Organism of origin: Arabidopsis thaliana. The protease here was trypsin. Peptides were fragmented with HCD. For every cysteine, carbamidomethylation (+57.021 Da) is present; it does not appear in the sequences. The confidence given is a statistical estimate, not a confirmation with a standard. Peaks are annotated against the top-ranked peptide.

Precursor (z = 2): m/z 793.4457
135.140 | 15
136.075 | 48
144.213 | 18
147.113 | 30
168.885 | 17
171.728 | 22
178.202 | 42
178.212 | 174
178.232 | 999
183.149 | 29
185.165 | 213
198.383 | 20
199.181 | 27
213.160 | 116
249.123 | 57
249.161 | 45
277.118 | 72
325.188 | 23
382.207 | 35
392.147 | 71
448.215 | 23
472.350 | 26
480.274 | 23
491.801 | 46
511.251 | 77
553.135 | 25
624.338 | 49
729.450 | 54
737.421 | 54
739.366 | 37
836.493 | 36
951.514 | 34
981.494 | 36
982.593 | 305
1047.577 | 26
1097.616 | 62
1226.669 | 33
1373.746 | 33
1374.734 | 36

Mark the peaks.
y9 982.593
a2 185.165
b2 213.160
PGVQE internal 511.251
FED internal 392.147
y10 1097.616
y6 729.450
PGVQEL internal 624.338
y9²⁺ 491.801
PGVQ internal 382.207
y11 1226.669
y1 147.113
y4 472.350

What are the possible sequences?
VIFEDPGVQELLVK
Posterior probability: 99%
Close rivals: none found

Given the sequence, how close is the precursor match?
The calculated m/z equals 793.4454; accordingly, the error equals +0.3 ppm.

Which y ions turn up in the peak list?
y1, y4, y6, y9, y10 and y11.

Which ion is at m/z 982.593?
m/z 982.593 is y9: the last 9 residues (PGVQELLVK), charge 1+.